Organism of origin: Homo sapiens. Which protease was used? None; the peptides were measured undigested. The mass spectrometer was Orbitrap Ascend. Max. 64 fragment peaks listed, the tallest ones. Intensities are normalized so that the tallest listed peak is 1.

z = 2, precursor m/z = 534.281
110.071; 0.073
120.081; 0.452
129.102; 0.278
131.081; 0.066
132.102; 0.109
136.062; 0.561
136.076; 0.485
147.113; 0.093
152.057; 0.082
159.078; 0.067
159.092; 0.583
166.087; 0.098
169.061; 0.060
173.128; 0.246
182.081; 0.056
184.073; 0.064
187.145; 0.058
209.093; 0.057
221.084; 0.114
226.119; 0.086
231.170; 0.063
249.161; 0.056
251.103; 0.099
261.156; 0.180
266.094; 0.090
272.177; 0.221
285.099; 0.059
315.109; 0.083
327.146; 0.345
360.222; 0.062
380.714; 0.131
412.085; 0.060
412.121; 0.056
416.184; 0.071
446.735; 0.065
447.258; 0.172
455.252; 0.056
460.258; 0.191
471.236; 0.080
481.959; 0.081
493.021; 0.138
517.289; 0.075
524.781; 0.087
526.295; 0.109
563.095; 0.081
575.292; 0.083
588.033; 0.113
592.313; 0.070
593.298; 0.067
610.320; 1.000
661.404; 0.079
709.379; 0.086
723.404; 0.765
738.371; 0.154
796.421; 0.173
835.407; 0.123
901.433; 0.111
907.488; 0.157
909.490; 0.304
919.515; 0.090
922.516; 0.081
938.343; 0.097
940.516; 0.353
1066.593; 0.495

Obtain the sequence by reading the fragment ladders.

A precursor at m/z 534.281 with charge 2+ means a neutral mass of 1066.547 Da.

y series, C-terminal residue first, counted from water plus a proton (19.018):
y1 147.113: +128.095 = K
y2 261.156: +114.043 = N
y3 360.222: +99.066 = V
y4 447.258: +87.036 = S
y5 610.320: +163.062 = Y
y6 723.404: +113.084 = L/I
y7 909.490: +186.086 = W
How far from the last y ion to MH+? 158.06 = tentatively A + S, or G + T, order unknown

Sequence with mass gaps: (158.06 Da)WLYSVNK. Mass does not tell L from I, so L stands for either.

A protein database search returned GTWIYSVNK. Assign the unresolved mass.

- GT: calculated 158.069, observed 158.06
The whole peptide comes to 1066.545 Da, against 1066.547 measured.

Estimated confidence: 99%
Peak annotations:
129.102 y1-H2O
131.081 a2
136.076 immonium Y
147.113 y1
159.078 b2
159.092 immonium W
251.103 int. YS
261.156 y2
327.146 b3-H2O
360.222 y3
446.735 y7-NH3++
447.258 y4
455.252 y7++
592.313 y5-H2O
593.298 y5-NH3
610.320 y5
723.404 y6
909.490 y7